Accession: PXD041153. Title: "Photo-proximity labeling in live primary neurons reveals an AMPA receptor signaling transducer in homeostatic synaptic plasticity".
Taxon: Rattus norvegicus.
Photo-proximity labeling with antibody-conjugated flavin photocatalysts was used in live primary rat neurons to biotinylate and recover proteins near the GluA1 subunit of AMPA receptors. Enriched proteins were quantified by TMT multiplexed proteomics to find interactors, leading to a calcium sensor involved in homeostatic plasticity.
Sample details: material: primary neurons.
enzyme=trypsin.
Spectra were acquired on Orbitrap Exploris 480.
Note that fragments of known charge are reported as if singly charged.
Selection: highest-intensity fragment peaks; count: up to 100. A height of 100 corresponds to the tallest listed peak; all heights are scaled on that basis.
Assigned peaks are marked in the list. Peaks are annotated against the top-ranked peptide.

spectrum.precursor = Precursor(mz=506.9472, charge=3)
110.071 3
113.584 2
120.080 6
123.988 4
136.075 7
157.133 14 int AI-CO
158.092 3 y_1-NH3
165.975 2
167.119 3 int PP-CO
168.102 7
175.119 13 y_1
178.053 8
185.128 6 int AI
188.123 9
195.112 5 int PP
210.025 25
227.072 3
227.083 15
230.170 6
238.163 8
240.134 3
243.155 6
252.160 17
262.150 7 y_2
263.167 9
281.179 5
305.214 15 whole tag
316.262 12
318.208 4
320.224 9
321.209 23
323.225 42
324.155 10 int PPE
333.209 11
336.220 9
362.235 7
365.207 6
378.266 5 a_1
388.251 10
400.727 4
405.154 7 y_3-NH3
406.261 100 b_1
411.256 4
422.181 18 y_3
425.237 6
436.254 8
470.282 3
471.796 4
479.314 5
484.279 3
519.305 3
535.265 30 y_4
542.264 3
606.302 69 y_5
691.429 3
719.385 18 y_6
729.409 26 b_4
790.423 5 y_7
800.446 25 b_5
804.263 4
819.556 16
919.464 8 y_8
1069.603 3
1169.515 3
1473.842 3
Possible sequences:
* [TMTpro]-TPPEAIALC[Carbamidomethyl]SR 99%
Chemical formula: C59[13C]7H112N16[15N]2O20S; Precursor mass error: +0.1 ppm; Share of listed intensity explained: 52%; Protein match: Glycogen synthase kinase-3 beta (Gsk3b, P18266); Taxon: Rattus norvegicus; Precursor neutral mass: 1517.820 Da